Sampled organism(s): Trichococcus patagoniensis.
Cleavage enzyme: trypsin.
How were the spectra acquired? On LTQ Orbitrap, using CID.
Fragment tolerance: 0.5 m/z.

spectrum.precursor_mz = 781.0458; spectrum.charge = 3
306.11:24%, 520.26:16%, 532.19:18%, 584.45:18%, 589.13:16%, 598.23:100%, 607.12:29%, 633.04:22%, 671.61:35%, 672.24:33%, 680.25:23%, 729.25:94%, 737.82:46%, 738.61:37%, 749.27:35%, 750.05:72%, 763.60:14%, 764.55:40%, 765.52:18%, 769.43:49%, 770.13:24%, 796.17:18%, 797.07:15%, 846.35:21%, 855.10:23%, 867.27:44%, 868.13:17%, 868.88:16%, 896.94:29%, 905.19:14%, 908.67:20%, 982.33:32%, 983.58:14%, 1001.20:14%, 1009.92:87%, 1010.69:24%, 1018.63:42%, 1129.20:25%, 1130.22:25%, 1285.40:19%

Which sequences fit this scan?
QYRKTHNQGVFDAYTPEMR (very strong, 99%)

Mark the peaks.
306.11 (y2), 532.19 (y4), 607.12 (b10++), 633.04 (y5), 680.25 (b11++), 737.82 (b12++), 764.55 (y13++), 796.17 (y6), 846.35 (b14-NH3++ or b14-H2O++), 855.10 (b14++), 867.27 (y7), 868.13 (y7 13C), 905.19 (b15++), 982.33 (y8), 1018.63 (b17++), 1129.20 (y9), 1285.40 (y11)

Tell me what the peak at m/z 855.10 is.
The peak at m/z 855.10 is assigned to b14++, which represents the first 14 residues (QYRKTHNQGVFDAY), charge 2+.

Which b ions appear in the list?
b10, b11, b12, b14, b15 and b17.

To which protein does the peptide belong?
Formate acetyltransferase (C8U37_10827, A0A2T5IKY9), residues 132 to 150.

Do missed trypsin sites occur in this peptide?
2, on the C-terminal side of R3 and K4.